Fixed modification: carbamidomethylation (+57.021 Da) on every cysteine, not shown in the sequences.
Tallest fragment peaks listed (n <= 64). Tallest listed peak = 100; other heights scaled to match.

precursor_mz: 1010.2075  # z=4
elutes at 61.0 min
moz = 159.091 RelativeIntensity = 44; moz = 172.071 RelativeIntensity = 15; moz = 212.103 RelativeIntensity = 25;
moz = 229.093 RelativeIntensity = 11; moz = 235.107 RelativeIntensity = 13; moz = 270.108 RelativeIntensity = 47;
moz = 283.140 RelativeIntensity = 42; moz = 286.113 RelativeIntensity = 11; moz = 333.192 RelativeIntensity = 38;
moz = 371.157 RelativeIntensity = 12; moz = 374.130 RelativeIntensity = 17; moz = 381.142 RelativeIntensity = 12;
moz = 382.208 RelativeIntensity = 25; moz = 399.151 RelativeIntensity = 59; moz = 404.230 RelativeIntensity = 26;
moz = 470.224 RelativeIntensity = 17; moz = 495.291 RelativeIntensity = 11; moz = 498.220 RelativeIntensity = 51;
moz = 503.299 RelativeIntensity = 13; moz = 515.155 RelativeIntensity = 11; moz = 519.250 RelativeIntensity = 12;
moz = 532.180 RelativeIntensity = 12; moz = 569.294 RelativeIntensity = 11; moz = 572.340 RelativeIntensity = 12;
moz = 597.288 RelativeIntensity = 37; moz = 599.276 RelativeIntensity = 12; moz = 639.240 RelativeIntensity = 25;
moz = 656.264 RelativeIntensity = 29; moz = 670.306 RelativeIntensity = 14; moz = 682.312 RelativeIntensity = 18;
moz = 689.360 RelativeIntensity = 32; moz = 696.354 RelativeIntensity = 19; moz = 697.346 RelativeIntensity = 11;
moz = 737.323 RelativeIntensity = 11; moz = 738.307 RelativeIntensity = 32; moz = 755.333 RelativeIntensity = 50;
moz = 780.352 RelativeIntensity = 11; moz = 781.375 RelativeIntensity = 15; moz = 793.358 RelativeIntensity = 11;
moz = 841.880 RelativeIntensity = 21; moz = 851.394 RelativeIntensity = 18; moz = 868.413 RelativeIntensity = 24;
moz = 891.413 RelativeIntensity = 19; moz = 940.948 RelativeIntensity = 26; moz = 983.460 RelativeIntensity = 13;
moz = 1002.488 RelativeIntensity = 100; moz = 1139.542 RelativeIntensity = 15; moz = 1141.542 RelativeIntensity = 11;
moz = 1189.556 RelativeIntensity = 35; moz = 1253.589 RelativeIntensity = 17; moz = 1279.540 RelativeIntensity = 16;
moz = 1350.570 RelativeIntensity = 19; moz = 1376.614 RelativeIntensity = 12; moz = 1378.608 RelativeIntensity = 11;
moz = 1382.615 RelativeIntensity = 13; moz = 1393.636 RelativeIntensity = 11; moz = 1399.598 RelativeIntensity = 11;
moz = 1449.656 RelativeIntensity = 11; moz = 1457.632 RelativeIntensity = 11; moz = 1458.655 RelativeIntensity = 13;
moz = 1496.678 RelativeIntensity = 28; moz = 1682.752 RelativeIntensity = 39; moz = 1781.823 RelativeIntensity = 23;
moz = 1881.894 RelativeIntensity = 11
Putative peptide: NGSDPNAVINNGMDFEPGDEVVVWNENHPTNGDVAWK (confidence 0.90)
Modified residues: none
Elemental formula: C174H253N49O61S
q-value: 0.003
Order taken from the database: N1-G2, S3-D4, P5-A7, N10-D14, F15-D33, W36-K37
Interpreted peaks:
- 399.151: int EPGD
- 498.220: int PGDEV
- 755.333: b8+
- 270.108: int PGD
- 159.091: immonium W
- 283.140: int PNA
- 333.192: y2+
- 597.288: int PGDEVV
- 738.307: b8-NH3+
- 656.264: b7+
- 404.230: y3+
- 639.240: b7-NH3+
- 382.208: int PNAV
- 868.413: b9+
- 851.394: b9-NH3+
- 374.130: b4+
- 172.071: b2+
- 503.299: y4+
- 286.113: int NNG
- 1399.598: b14+
- 737.323: b8-H2O+
- 495.291: int PNAVI

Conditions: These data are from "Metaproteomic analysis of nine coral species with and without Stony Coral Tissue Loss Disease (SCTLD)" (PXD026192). Sample details: organism: Meandrina meandrites; material: coral nubbin (tissue with skeleton). The sample was digested using trypsin. Instrument | Orbitrap Fusion Lumos.